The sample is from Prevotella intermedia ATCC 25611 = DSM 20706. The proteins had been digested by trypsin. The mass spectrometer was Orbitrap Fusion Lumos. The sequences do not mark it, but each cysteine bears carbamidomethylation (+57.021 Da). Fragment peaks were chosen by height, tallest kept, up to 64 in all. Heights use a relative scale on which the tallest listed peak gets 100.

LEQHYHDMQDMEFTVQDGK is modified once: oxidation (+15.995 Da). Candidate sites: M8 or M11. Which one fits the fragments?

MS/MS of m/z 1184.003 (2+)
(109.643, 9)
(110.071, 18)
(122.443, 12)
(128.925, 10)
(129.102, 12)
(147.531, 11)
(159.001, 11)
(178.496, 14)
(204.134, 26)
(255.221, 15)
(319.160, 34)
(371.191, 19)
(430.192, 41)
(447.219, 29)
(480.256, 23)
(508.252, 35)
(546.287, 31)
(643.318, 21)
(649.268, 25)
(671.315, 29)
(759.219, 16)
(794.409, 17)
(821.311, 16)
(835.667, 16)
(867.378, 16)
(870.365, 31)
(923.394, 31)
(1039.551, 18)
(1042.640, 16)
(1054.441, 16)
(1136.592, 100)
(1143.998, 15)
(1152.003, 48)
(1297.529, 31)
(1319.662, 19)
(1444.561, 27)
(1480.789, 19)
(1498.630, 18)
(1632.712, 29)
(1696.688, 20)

Localized to M11: LEQHYHDMQDM[+15.9949]EFTVQDGK. Looking at b10²⁺ at 649.268 and b10 at 1297.529, the match is with M11, not with M8.

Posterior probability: 99%
What each peak is:
110.071: immonium H
129.102: y1-H2O
204.134: y2
319.160: y3
371.191: b3
430.192: y4-NH3
447.219: y4
480.256: a4
508.252: b4
546.287: y5
643.318: a5
649.268: b10²⁺
671.315: b5
794.409: y7
923.394: b7
1054.441: b8
1152.003: prec-CH4SO²⁺
1297.529: b10
1444.561: b11
1696.688: y14